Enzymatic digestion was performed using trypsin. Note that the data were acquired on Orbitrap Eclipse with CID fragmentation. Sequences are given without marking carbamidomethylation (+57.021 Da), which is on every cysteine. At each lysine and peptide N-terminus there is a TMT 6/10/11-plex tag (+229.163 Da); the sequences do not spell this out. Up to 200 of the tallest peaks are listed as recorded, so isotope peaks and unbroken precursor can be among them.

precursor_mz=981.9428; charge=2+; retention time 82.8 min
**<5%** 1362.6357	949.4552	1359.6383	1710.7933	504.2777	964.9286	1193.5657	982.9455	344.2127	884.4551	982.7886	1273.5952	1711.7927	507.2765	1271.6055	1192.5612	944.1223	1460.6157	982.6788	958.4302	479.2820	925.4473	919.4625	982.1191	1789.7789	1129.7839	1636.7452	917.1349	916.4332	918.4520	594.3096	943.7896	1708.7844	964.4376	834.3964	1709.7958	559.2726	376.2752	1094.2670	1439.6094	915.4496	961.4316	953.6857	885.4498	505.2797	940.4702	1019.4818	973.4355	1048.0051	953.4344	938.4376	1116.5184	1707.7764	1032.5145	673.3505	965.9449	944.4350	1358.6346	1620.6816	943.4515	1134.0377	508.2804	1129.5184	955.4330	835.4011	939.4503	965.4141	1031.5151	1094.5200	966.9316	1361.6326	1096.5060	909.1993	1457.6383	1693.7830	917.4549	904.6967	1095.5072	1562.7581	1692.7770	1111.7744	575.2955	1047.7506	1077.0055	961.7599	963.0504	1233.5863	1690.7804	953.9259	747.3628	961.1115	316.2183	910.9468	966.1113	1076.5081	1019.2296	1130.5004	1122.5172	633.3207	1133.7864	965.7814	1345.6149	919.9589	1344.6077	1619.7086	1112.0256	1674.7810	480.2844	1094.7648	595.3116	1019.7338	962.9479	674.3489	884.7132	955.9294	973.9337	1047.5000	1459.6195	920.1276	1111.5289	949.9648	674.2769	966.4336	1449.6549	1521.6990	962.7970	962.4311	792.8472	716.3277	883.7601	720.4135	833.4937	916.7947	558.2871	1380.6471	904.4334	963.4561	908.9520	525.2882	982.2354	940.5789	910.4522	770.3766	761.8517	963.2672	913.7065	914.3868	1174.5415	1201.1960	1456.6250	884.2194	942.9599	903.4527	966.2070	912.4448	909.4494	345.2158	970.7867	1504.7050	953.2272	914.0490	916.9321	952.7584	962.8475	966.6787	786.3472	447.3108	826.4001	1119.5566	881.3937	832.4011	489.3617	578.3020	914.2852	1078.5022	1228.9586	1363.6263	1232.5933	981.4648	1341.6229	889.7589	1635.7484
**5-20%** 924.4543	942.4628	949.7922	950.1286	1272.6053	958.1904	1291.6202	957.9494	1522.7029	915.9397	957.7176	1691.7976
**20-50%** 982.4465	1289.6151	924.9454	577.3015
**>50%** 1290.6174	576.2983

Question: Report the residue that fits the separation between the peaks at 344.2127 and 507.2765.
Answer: Gap of 163.0638 observed, consistent with residue mass 163.0633 for tyrosine (Y).

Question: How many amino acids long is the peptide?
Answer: 14 amino acid residues.

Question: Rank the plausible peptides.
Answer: NYS(+79.97)PPNFSNESIER
Conf.: almost certain

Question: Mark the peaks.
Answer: [(316.2183, "a1"), (344.2127, "b1"), (345.2158, "b1 M+1"), (479.2820, "a2"), (480.2844, "a2 M+1"), (504.2777, "y4"), (505.2797, "y4 M+1"), (507.2765, "b2"), (508.2804, "b2 M+1"), (576.2983, "b3-98"), (577.3015, "b3-98 M+1"), (578.3020, "b3-98 M+2"), (633.3207, "y5"), (673.3505, "b4-98"), (674.2769, "b3"), (674.3489, "b4-98 M+1"), (747.3628, "y6"), (834.3964, "y7"), (835.4011, "y7 M+1"), (884.4551, "b6-98"), (964.4376, "y8-17"), (973.4355, "precursor-17^2+"), (973.9337, "precursor-17^2+ M+1"), (1031.5151, "b7-98"), (1032.5145, "b7-98 M+1"), (1095.5072, "y9"), (1096.5060, "y9 M+1"), (1174.5415, "y10-18"), (1192.5612, "y10"), (1193.5657, "y10 M+1"), (1232.5933, "b9-98"), (1271.6055, "y11-18"), (1289.6151, "y11"), (1358.6346, "y12-98"), (1361.6326, "b10-98"), (1459.6195, "b10"), (1521.6990, "y13-98"), (1690.7804, "b13-98")]

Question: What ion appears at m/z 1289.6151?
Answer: m/z 1289.6151, ion y11, the last 11 residues (PPNFSNESIER), charge 1+.